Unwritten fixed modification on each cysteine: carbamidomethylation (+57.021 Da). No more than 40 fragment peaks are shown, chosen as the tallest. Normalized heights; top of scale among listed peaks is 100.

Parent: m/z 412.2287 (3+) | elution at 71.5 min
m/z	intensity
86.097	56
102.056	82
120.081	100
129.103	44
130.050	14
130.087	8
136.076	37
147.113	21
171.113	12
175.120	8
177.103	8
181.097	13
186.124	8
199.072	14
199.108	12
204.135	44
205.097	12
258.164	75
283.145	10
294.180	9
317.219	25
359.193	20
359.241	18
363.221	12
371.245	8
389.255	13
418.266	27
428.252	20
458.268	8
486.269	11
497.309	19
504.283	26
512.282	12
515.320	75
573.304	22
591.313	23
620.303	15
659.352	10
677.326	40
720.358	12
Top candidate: KFLDSEPTIGK
ID confidence: 99%
Runners-up: none
PTMs: none; Molecular formula: C56H91N13O18; Error: +3.0 ppm; Protein: 5'-3' exoribonuclease 1 (XRN1, P22147); Taxon: Saccharomyces cerevisiae
Fragment annotation:
- y1, 147.113
- y2, 204.135
- y3, 317.219
- y4, 418.266
- y5, 515.320
- y5^2+, 258.164
- b3, 389.255
- b4, 504.283
- b5, 591.313
- b6, 720.358
- y1-H2O, 129.103
- y1-NH3, 130.087
- y5-H2O, 497.309
- b3-H2O, 371.245
- b3-H2O^2+, 186.124
- b4-H2O, 486.269
- b5-H2O, 573.304
- int IG, 171.113
- int PT-H2O, 181.097
- int PT, 199.108
- immonium L/I, 86.097
- immonium E, 102.056
- immonium F, 120.081

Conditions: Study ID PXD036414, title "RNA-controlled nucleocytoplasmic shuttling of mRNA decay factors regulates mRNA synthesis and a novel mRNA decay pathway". The sample derives from Saccharomyces cerevisiae. Sample conditions: treatment: anti-FLAG pull-down (bait Xrn1-FLAG); extract: SDS-PAGE in-gel tryptic digest. Protein cleavage by trypsin. Fragmentation was carried out by HCD, with Q Exactive as the instrument.